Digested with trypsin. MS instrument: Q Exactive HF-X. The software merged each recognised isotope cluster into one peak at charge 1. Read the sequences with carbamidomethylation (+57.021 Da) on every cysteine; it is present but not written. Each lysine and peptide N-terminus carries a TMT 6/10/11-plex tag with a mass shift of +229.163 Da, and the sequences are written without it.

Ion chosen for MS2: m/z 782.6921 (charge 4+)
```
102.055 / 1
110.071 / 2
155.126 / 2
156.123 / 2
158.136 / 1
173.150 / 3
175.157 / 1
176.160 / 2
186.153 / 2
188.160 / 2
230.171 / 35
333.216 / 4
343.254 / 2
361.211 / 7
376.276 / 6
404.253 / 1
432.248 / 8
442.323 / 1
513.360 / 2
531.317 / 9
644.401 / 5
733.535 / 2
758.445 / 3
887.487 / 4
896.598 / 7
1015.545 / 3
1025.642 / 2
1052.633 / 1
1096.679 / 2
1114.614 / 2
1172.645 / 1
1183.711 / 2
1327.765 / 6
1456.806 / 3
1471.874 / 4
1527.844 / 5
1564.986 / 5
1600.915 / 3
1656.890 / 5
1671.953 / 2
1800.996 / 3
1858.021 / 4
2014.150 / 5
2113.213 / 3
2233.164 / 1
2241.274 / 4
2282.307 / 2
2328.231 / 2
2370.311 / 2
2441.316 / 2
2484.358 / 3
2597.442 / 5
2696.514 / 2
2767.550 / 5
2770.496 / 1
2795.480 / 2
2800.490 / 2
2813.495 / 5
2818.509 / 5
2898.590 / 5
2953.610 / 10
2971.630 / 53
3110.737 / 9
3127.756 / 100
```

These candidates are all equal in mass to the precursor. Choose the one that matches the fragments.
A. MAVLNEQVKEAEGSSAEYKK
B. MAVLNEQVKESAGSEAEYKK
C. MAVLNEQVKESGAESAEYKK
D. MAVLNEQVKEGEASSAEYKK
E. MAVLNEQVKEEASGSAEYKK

MAVLNEQVKEAEGSSAEYKK, labeled A. Compare the matched b and y ions: 31 for A, 25 for B, 26 for C, 27 for D and 28 for E.

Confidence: 99%
Peak assignments: 102.055 is Imm-E, 230.171 is tag ion, 333.216 is a1, 361.211 is b1, 376.276 is y1, 404.253 is a2, 432.248 is b2, 531.317 is b3, 644.401 is b4, 733.535 is y2, 758.445 is b5, 887.487 is b6, 896.598 is y3, 1015.545 is b7, 1025.642 is y4, 1096.679 is y5, 1114.614 is b8, 1183.711 is y6, 1327.765 is y8, 1456.806 is y9, 1471.874 is b9, 1527.844 is y10, 1600.915 is b10, 1656.890 is y11, 1671.953 is b11, 1800.996 is b12, 1858.021 is b13, 2014.150 is y12, 2113.213 is y13, 2241.274 is y14, 2370.311 is y15, 2484.358 is y16, 2597.442 is y17, 2696.514 is y18, 2767.550 is y19, 3127.756 is prec